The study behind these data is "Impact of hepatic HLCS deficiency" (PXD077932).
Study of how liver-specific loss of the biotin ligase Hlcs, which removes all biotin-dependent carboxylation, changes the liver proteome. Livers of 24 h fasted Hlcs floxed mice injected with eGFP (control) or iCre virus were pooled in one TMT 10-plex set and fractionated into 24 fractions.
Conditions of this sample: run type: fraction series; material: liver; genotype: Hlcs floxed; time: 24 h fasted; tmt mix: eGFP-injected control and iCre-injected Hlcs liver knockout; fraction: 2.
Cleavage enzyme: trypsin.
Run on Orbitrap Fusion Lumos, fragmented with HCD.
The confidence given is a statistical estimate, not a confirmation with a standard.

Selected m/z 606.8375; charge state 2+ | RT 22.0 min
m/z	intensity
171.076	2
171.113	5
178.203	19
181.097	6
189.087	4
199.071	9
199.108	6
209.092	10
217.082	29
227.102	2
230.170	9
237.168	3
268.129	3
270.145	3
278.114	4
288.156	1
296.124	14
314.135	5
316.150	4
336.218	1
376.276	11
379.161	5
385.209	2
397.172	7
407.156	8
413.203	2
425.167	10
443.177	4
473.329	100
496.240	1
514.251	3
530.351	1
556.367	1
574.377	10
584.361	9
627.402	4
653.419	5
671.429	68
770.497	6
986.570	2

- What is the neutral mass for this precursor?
  1211.660 Da, calculated as (m/z − 1.00728) × 2.

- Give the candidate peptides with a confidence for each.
  EPSEVPTPK[+229.1629] [0.99]

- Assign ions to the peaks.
  376.276 y1
473.329 y2
574.377 y3
671.429 y4
336.218 y4++
770.497 y5
986.570 y7
227.102 b2
314.135 b3
443.177 b4
556.367 y3-H2O
653.419 y4-H2O
209.092 b2-H2O
296.124 b3-H2O
425.167 b4-H2O
199.108 a2
189.087 int. SE-CO
199.071 int. SE-H2O
217.082 int. SE
316.150 int. SEV
413.203 int. PSEV
230.170 cleaved tag

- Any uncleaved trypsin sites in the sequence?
  There are none.

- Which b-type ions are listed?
  b2, b3 and b4.